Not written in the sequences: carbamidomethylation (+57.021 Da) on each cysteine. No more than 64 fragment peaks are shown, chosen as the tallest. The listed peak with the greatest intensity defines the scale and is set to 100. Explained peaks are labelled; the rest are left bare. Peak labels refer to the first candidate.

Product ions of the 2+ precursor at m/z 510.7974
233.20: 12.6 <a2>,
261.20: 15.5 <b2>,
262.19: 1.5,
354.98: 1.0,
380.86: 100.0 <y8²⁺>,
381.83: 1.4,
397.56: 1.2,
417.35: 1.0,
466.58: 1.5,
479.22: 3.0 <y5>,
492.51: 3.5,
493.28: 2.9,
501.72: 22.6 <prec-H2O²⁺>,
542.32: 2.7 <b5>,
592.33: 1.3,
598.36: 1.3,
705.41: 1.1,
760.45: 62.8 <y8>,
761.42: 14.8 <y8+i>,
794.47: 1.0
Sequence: LFPALGFGAK - probable, 90%
Modifications: none
Formula: C51H77N11O11
Monoisotopic mass: 1019.5804 Da
Mass error: -0.2 ppm
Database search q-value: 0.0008

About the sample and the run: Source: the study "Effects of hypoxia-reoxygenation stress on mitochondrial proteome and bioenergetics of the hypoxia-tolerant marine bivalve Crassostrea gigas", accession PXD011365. The sample derives from Magallana gigas. The sample: material: gill mitochondria; extract: phosphoprotein-enriched mitochondrial proteins. Proteolytic enzyme: trypsin. MS2 resolution: low (0.5 m/z tolerance).